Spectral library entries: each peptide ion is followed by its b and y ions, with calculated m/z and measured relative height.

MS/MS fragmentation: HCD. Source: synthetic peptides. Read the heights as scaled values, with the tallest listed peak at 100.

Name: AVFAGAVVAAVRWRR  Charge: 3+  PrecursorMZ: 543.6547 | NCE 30
171.113|20 = b2
175.119|31 = y1
318.181|15 = b3
331.220|1 = y2
389.218|3 = b4
422.257|1 = y6 2+
457.775|2 = y7 2+
507.309|10 = y8 2+
556.844|14 = y9 2+
592.362|11 = y10 2+
620.873|93 = y11 2+
656.391|69 = y12 2+
715.414|4 = b8
729.926|100 = y13 2+

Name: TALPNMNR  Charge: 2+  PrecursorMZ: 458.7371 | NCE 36
173.092|55 = b2
175.119|20 = y1
286.176|2 = b3
289.162|3 = y2
316.153|22 = y5 2+
420.202|9 = y3
534.245|25 = y4
631.298|100 = y5
744.382|13 = y6
815.419|1 = y7

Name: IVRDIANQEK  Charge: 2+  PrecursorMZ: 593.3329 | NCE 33
147.113|49 = y1
213.160|9 = b2
276.155|27 = y2
299.190|1 = b5 2+
334.708|2 = b6 2+
369.261|10 = b3
391.730|19 = b7 2+
404.214|6 = y3
455.759|15 = b8 2+
484.288|35 = b4
487.257|3 = y8 2+
518.257|11 = y4
589.294|12 = y5
597.372|31 = b5
668.409|79 = b6
782.452|100 = b7
817.405|8 = y7
910.510|54 = b8
973.506|6 = y8
1039.553|49 = b9